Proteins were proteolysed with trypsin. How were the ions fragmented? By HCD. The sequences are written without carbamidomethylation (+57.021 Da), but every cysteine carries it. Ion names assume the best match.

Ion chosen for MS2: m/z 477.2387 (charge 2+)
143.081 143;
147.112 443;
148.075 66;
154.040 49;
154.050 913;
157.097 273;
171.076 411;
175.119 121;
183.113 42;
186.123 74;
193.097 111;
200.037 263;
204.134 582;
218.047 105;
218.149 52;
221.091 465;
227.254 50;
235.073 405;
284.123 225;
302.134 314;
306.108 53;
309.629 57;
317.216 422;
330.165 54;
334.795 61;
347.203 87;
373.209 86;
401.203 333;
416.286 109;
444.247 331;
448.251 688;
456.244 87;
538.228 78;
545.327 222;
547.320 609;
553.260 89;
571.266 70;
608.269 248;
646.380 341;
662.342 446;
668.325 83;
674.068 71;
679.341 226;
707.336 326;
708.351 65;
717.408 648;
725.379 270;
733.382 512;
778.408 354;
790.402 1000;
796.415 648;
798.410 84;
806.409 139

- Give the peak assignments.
  * 175.119 = y1+
* 347.203 = y3+
* 448.251 = y4+
* 547.320 = y5+
* 662.342 = y6+
* 733.382 = y7+
* 790.402 = y8+
* 221.091 = b2+
* 193.097 = a2+
* 373.209 = int(VTAT)

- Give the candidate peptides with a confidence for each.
  YGADVTATR, probability 0.99
Probably co-isolated: SM[Oxidation]ATEVIGK/2 at m/z 476.24, with y1+ 147.112, y2+ 204.134, b2+ 235.073, y3+ 317.216, y4+ 416.286, y5+ 545.327, y6+ 646.380, y7+ 717.408